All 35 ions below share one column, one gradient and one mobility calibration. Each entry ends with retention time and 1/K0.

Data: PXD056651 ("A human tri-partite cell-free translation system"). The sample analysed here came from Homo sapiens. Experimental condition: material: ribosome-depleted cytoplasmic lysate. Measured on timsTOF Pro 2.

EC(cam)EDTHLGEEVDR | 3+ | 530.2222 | 24.9 min | 0.797
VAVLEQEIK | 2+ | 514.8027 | 48.3 min | 0.868
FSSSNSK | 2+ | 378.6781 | 5.3 min | 0.709
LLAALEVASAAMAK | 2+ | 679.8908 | 91.1 min | 1.056
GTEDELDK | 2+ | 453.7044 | 13.6 min | 0.752
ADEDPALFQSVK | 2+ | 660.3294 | 57.2 min | 0.960
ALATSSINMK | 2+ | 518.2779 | 37.3 min | 0.845
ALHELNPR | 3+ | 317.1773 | 17.0 min | 0.672
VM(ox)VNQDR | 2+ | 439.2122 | 10.3 min | 0.783
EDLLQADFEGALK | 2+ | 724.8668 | 85.2 min | 0.999
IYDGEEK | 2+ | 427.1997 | 12.0 min | 0.783
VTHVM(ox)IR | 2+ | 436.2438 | 14.1 min | 0.803
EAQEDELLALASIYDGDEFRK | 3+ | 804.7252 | 101.0 min | 1.043
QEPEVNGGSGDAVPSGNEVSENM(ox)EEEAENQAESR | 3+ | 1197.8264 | 47.4 min | 1.074
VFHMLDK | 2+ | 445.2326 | 33.9 min | 0.788
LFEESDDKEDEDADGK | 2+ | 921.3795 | 25.0 min | 1.077
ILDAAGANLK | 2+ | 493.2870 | 41.1 min | 0.836
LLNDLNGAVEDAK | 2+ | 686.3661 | 59.0 min | 0.964
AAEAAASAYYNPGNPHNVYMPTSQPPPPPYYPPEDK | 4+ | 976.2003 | 74.3 min | 0.999
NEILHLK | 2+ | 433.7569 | 31.9 min | 0.788
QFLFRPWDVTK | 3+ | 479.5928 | 78.1 min | 0.798
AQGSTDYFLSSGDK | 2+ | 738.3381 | 47.0 min | 0.982
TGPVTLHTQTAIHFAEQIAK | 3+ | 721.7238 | 70.6 min | 0.988
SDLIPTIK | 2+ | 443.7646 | 61.3 min | 0.779
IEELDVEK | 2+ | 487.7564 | 36.0 min | 0.845
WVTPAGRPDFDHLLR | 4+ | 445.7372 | 71.8 min | 0.806
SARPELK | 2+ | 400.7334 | 9.7 min | 0.751
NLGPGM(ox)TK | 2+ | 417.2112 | 12.9 min | 0.747
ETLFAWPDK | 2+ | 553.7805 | 76.7 min | 0.878
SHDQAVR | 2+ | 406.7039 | 2.4 min | 0.746
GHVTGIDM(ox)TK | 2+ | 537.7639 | 11.7 min | 0.846
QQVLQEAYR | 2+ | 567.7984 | 32.5 min | 0.902
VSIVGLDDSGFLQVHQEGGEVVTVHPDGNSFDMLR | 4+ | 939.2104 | 98.9 min | 1.110
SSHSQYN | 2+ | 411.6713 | 3.1 min | 0.755
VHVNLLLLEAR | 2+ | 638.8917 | 75.0 min | 0.960